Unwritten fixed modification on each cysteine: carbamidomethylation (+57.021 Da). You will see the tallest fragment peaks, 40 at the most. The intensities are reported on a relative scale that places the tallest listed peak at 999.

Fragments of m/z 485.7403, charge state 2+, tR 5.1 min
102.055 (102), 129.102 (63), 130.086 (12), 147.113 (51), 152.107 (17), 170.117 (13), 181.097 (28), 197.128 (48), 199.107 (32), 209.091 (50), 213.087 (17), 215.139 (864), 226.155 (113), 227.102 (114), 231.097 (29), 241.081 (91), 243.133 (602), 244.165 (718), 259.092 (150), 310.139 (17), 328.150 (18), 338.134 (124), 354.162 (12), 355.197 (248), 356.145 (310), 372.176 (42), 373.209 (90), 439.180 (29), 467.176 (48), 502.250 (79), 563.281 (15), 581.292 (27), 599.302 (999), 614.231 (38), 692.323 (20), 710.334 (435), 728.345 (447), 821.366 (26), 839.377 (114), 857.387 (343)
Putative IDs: {"LEEPEEPK": 0.99}
Elemental formula: C42H67N9O17 | Monoisotopic mass: 969.4655 Da | Explained intensity: 95% | Backbone bonds with an ion: 7 of 7 | Precursor neutral mass: 969.466 Da
Fragment matches: 102.055 [Imm-E] | 129.102 [y1-H2O] | 130.086 [y1-NH3] | 147.113 [y1] | 199.107 [internal EP-CO] | 209.091 [internal EP-H2O] | 215.139 [a2] | 226.155 [y2-H2O] | 227.102 [internal EP] | 231.097 [internal EE-CO] | 241.081 [internal EE-H2O] | 243.133 [b2] | 244.165 [y2] | 259.092 [internal EE] | 338.134 [internal EEP-H2O] | 354.162 [b3-H2O] | 355.197 [y3-H2O] | 356.145 [internal EEP] | 372.176 [b3] | 373.209 [y3] | 502.250 [y4] | 581.292 [y5-H2O] | 599.302 [y5] | 710.334 [y6-H2O] | 728.345 [y6] | 839.377 [y7-H2O] | 857.387 [y7]

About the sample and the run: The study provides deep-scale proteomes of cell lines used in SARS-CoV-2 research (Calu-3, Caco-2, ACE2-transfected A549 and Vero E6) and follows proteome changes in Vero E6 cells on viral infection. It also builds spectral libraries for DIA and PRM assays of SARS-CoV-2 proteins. The digest was prepared with trypsin. Acquired on Orbitrap Fusion Lumos.